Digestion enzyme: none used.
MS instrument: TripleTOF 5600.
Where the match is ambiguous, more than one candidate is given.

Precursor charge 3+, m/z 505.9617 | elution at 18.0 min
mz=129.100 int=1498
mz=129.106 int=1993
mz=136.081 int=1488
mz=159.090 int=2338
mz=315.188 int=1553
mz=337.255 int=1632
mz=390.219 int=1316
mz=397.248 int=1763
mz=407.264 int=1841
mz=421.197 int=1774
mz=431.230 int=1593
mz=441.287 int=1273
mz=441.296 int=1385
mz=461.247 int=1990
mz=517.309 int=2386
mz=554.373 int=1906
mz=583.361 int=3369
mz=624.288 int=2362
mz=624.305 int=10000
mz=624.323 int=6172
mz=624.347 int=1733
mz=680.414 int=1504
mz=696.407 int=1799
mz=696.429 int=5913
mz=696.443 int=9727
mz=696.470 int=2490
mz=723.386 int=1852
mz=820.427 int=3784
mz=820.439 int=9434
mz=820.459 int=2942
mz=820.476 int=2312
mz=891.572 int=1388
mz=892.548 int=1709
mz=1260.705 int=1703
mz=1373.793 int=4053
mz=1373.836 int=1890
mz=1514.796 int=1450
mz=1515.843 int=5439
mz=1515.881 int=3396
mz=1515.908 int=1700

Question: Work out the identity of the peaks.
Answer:
y3+ +WKG: 390.219
y4+ +A: 461.247
y5+ +Y: 624.323
y6+ +V: 723.386
y7+ +P: 820.439
y12+: 1260.705
y13+ +I: 1373.793
b7+: 583.361
b8+ +I: 696.443
b9++ +P: 397.248
b10+ +V: 892.548
prec+: 1515.881
PVYA internal: 431.230
immonium W: 159.090

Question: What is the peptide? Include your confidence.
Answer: AAIAKAGIPVYAWKG
Reliability: almost certain, 99%